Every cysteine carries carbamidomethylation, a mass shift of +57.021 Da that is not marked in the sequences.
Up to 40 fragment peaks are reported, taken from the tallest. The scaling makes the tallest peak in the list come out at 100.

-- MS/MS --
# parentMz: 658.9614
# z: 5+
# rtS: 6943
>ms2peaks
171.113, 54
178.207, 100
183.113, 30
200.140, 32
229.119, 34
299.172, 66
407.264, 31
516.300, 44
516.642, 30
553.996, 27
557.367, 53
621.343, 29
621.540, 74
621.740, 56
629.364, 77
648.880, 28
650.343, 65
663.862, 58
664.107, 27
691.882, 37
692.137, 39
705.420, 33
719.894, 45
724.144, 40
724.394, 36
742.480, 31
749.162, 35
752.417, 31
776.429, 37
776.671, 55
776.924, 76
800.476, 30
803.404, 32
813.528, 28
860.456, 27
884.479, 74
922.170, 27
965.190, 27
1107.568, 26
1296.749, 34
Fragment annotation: 557.367 -> y5, 742.480 -> y7 +GK, 813.528 -> y8 +A, 407.264 -> y8(2+), 1296.749 -> y13, 648.880 -> y13(2+), 705.420 -> y14(2+) +L, 516.300 -> y15(3+) +H, 553.996 -> y16(3+) +I, 629.364 -> y18(3+) +PE, 884.479 -> y24(3+), 922.170 -> y25(3+) +I, 965.190 -> y26(3+) +E, 171.113 -> b2 +GI, 299.172 -> b3 +Q
Sequence: GIQVEIYSFPRDPEIHLSGPLEAGKPITVK - 90%
Modified residues: none
Chemical formula: C151H240N38O44
Calculated mass: 3289.7711 Da
Error: -0.1 ppm
Matched intensity: 37%
Bonds covered: 13 of 29
Source protein: Vascular cell adhesion protein 1 (VCAM1, F6W7X9)
Position in protein: 107-136
Residues the ladder does not order: G1-I2, Y7-D12, P13-E14, S18-E22, G24-K25, P26-K30

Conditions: The sample derives from Macaca mulatta. Recorded for this sample: material: depleted plasma; health: cortical injury of primary motor cortex; time: 14 days after injury (before second infusion). Cleavage enzyme: trypsin. MS/MS on Orbitrap Fusion Lumos, fragmentation by HCD.